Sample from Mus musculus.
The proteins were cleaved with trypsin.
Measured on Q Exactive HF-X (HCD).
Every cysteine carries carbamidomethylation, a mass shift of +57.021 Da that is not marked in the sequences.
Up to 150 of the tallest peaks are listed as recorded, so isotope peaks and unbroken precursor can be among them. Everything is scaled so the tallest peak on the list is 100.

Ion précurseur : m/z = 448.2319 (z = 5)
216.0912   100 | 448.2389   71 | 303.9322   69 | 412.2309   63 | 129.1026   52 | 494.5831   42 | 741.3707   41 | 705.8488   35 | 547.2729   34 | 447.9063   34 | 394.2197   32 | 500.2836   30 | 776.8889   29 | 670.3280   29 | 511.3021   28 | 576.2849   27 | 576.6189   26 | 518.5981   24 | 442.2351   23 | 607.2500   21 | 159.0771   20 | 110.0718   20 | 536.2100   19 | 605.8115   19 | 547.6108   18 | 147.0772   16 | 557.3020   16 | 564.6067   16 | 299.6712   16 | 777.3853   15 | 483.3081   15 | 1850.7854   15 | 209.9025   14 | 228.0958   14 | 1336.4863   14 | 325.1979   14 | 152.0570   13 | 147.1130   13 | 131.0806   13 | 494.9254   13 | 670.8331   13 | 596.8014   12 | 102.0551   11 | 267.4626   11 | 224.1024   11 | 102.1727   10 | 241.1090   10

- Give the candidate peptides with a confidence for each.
  - RPASVSSAAAEHEAREPSKEK (near certain)

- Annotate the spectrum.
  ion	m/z
y1	147.1130
y10++	605.8115
y11++	670.3280
y12++	705.8488
y13++	741.3707
y13+++	494.5831
y14++	776.8889
y15+++	547.2729
y16+++	576.2849
b3	325.1979
b4	412.2309
b5	511.3021
b6++	299.6712
y1-H2O	129.1026
y10-H2O++	596.8014
b4-H2O	394.2197
internal-AS-CO	131.0806
internal-AS	159.0771
imm(E)	102.0551
imm(H)	110.0718
y15+++ isotope	547.6108
y16+++ isotope	576.6189
y11++ isotope	670.8331
y14++ isotope	777.3853

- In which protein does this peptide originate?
  Interferon regulatory factor 2-binding protein 2 (Irf2bp2, E9Q1P8), residues 223 to 243.

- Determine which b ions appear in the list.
  b3, b4, b5 and b6.